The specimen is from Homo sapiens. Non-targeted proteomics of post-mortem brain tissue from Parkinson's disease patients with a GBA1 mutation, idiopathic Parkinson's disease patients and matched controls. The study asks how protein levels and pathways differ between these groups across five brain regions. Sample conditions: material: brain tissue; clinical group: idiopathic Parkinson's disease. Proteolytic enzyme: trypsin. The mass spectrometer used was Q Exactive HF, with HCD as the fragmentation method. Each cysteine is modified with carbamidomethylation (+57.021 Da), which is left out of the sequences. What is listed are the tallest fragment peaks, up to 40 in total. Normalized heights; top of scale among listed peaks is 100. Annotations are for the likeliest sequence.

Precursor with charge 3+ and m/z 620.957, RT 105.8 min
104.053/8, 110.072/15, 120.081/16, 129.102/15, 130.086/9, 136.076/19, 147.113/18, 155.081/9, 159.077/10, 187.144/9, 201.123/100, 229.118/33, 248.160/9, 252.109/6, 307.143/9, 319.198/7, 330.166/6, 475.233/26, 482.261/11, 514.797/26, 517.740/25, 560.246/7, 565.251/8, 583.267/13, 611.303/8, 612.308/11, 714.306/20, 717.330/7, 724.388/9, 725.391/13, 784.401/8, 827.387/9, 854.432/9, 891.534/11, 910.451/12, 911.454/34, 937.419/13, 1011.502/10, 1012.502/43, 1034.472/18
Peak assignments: 104.05 immonium M, 110.07 immonium H, 129.10 y1-18, 130.09 y1-17, 136.08 immonium Y, 147.11 y1, 252.11 b3, 307.14 y2, 475.23 y4, 517.74 y9^2+, 560.25 internal-PGYNQ, 565.25 b6-18, 583.27 b6, 714.31 b7, 717.33 y6, 827.39 b8, 937.42 y8, 1034.47 y9
Call: GGHMSLMLPGYNQPACK - confident, 99%
Calculated mass: 1859.8481 Da; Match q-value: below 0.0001; Source protein: WD repeat-containing protein 7 (WDR7, Q9Y4E6); Taxon: Homo sapiens; Precursor neutral mass: 1859.849 Da; Order not shown by the fragments: G1-H3, M4-L6, G10-Y11, N12-Q13, P14-A15
Another precursor seems to contribute: DLTGELEYATK, 2+, precursor 620.31. Ions: 229.12 b2, 248.16 y2, 319.20 y3, 330.17 b3, 482.26 y4, 611.30 y5, 724.39 y6, 910.45 y8, 1011.50 y9